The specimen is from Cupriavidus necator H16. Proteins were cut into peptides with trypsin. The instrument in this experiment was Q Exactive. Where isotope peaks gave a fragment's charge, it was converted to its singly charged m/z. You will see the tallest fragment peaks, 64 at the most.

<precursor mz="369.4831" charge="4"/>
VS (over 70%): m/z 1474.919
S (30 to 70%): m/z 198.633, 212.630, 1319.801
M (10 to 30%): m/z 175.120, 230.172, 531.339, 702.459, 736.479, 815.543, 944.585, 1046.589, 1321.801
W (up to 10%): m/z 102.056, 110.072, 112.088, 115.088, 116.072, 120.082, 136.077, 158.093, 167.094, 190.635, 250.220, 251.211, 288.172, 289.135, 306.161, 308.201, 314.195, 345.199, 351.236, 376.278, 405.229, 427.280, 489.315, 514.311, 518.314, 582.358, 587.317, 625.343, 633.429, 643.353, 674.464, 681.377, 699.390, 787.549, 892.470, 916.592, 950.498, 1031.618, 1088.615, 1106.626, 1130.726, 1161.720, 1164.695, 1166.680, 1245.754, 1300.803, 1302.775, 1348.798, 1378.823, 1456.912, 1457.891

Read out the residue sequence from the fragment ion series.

The precursor's neutral mass is 1473.903 Da, given m/z 369.4831 and charge 4+.

Start at 19.018 (water plus a proton) and follow the y series from the C-terminus:
y1 175.120: +156.102 = R
y(n) 531.339: +356.219 = unidentified residues
y(n) 1130.726: +599.387 = unidentified residues
Subtract the last y ion from the whole peptide (MH+): 344.18 = D with the terminal +229.16

b series | from N-terminus | start H+ (1.007):
b1 345.199: +344.192 = D with the terminal +229.16
b2 702.459: +357.260 = K(+229.16)
b3 815.543: +113.084 = L/I
b4 944.585: +129.042 = E
b5 1031.618: +87.033 = S
b7 1300.803: +269.185 = a gap that could be L/I + R
From: last b ion; to: whole peptide (MH+ - H2O); difference: 156.10 = R

Sequence with mass gaps: (+229.16)-DK(+229.16)LES<269.185>R. L stands for leucine or isoleucine, which have the same mass.

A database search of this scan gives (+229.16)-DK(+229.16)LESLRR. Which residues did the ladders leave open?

The gap of 269.185 is LR, calculated 269.185.
Whole peptide: calculated 1473.903 Da, measured 1473.903.

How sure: 99%
Peaks accounted for:
immonium E	102.056
immonium R-NH3	112.088
y1-NH3	158.093
y1	175.120
tag ion	230.172
y2-NH3	314.195
b1	345.199
y3-NH3	427.280
y4-NH3	514.311
y4	531.339
y5-NH3	643.353
a2	674.464
b2	702.459
a3	787.549
b3	815.543
a4	916.592
b4	944.585
b5	1031.618
y7	1130.726
b7	1300.803
prec	1474.919